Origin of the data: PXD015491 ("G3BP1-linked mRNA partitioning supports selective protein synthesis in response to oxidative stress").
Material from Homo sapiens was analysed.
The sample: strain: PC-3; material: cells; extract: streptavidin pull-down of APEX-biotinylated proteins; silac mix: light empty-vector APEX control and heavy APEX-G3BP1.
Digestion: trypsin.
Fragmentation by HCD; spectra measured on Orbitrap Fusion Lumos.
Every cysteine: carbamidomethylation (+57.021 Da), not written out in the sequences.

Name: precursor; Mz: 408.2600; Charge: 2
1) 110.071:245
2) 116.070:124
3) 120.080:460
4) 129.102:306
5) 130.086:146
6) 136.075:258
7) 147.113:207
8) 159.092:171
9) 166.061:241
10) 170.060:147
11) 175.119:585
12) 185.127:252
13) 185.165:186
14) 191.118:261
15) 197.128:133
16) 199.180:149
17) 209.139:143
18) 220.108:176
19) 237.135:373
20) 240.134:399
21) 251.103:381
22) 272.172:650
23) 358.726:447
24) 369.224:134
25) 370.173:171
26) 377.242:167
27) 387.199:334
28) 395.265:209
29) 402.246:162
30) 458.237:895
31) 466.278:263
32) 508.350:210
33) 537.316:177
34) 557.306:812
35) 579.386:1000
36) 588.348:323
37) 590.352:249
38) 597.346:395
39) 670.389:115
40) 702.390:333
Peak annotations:
immonium H: 110.071
y(1): 185.127
a(2): 209.139
b(2): 237.135
y(6)++: 358.726
y(3): 395.265
y(4): 508.350
y(5): 579.386
Peptide call: VHAIPLR(+10)
How sure: 99%
Modifications: a heavy SILAC label on R7 | Formula: C31[13C]6H64N8[15N]4O8 | Calculated mass: 814.5053 Da | Precursor mass error: +0.2 ppm | Neutral mass: 814.505 Da | Order not fixed by the main ion series: P5-L6